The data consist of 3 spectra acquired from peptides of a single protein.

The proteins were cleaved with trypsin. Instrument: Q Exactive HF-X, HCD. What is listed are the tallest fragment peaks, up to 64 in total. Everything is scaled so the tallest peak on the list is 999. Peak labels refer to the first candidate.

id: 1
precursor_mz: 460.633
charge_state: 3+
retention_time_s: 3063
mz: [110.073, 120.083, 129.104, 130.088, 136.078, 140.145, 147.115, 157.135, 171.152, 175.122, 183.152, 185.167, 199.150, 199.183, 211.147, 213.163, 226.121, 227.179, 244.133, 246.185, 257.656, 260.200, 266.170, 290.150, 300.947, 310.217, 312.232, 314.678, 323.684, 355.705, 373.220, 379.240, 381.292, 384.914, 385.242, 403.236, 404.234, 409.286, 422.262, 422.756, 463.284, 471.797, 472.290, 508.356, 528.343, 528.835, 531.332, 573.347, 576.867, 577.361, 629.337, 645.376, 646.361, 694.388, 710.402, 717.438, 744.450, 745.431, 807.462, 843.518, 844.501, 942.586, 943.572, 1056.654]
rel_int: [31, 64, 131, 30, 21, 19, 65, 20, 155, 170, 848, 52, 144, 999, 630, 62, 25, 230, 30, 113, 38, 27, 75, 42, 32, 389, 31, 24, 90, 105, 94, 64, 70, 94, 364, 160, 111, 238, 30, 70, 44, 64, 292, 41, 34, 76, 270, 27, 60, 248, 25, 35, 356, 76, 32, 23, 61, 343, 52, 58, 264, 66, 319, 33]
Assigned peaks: y1 +R at 175.12, y2 +D at 290.15, y3 +I at 403.24, y4 +K at 531.33, y4 2+ at 266.17, y5 +N(deam) at 646.36, y5 2+ at 323.68, y6 +V at 745.43, y6 2+ at 373.22, y7 +V at 844.50, y7 2+ at 422.76, y8 +V at 943.57, y8 2+ at 472.29, y9 +I at 1056.65, y9 2+ at 528.84, y10 2+ +P at 577.36, y10 3+ at 385.24, b2 +LI at 227.18, y4-NH3 2+ at 257.66, y5-NH3 at 629.34, y5-H2O 2+ at 314.68, y8-H2O 2+ at 463.28, a2 at 199.18, int IP-CO at 183.15, int IV-CO at 185.17, int IP at 211.15, int IV at 213.16, int N(deam)K at 244.13, int PIV at 310.22, int IVV at 312.23, int PIVV at 409.29, int PIVVV at 508.36
Candidate: LIPIVVVN(deam)KIDR
Assignment confidence: 0.99

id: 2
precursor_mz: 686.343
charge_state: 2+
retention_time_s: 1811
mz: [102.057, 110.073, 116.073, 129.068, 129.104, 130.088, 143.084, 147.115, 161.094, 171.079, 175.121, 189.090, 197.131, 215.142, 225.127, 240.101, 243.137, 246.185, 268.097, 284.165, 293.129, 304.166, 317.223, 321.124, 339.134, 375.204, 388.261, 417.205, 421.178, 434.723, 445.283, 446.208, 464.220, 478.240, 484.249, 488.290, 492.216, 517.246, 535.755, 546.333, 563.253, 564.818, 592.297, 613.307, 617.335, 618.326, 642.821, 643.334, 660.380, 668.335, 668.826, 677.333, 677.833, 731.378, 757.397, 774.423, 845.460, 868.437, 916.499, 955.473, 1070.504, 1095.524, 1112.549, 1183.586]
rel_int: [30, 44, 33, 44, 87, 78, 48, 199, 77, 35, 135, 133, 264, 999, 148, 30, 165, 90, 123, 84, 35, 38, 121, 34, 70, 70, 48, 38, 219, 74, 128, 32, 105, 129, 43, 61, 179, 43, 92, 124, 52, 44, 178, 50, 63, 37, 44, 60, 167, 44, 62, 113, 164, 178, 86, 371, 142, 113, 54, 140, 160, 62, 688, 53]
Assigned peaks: y1 +R at 175.12, y2 +E at 304.17, y3 +A at 375.20, y4 +L at 488.29, y5 +E at 617.34, y6 +N at 731.38, y7 +H at 868.44, y7 2+ at 434.72, y8 +S at 955.47, y8 2+ at 478.24, y9 +D at 1070.50, y9 2+ at 535.76, y10 +L at 1183.59, y10 2+ at 592.30, y11 2+ +T at 642.82, b2 +ST at 189.09, b4 +LD at 417.21, b2-H2O at 171.08, b3-H2O at 284.17, a2 at 161.09, prec-H2O 2+ at 677.33, immonium E at 102.06, immonium H at 110.07, prec-H2O 2+ iso1 at 677.83
Candidate: STLDSHNELAER
Assignment confidence: 0.99

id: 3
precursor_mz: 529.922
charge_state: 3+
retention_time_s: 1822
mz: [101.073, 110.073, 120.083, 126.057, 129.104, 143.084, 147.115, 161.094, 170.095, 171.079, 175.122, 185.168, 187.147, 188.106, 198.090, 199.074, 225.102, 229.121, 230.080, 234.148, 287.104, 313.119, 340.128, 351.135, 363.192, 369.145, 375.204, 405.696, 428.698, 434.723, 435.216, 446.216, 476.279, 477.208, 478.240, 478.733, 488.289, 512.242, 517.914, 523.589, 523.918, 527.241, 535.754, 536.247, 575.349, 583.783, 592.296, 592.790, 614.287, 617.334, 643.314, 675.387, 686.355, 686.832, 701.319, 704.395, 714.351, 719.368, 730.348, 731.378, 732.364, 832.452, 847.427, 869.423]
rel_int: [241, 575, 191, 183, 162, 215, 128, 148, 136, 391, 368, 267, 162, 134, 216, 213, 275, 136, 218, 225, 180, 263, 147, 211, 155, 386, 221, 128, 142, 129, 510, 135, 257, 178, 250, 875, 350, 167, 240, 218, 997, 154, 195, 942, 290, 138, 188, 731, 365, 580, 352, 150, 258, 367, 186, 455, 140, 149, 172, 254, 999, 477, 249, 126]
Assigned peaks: y1 +R at 175.12, y3 +AE at 375.20, y3 2+ at 188.11, y4 +L at 488.29, y5 +E at 617.33, y6 +N(deam) at 732.36, y7 +H at 869.42, y7 2+ at 435.22, y8 2+ +S at 478.73, y9 2+ +D at 536.25, y10 2+ +L at 592.79, y11 2+ +T at 643.31, y12 2+ +S at 686.83, y13 2+ +S at 730.35, b8 2+ at 428.70, y6-H2O at 714.35, y9-H2O 2+ at 527.24, y10-H2O 2+ at 583.78, b2-H2O at 198.09, b2-NH3 at 199.07, b6-H2O at 614.29, b7-H2O at 701.32, b9-H2O 2+ at 477.21, a1 at 101.07, prec-H2O 3+ at 523.92, int SH at 225.10, int LD at 229.12, int DSH at 340.13, immonium H at 110.07
Candidate: QSSTLDSHN(deam)ELAER
Assignment confidence: 0.98

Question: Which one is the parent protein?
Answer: Large ribosomal subunit assembly factor BipA (typA, A0A2R8A0V0, Carnobacterium divergens).

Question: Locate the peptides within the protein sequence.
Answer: QSSTLDSHNELAER (30-43), STLDSHNELAER (32-43), LIPIVVVNKIDR (123-134).

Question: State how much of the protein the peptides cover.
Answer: They cover 4% of the protein, 26 of its 614 residues.